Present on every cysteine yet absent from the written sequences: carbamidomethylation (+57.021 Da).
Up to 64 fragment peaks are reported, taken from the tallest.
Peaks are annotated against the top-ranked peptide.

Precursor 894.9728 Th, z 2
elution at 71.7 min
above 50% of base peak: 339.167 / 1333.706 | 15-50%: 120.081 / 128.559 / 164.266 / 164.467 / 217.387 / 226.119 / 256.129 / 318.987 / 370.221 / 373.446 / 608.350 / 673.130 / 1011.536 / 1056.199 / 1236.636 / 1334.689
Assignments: y6 at 608.350, y10 at 1011.536, y12 at 1236.636, y13 at 1333.706, int(PQ) at 226.119, int(PSA) at 256.129, imm(F) at 120.081
Peptide candidates:
1) VPSATPPQFGQAPPAPAR, tentative, 60%
2) none of these, tentative, 40%
Observed mass: 1787.931 Da

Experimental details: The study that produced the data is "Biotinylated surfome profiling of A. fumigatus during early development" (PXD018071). Organism of origin: Aspergillus fumigatus CEA10. The sample: strain: CEA10; extract: SDS buffer extract. The proteins underwent trypsin digestion. MS instrument: Q Exactive HF.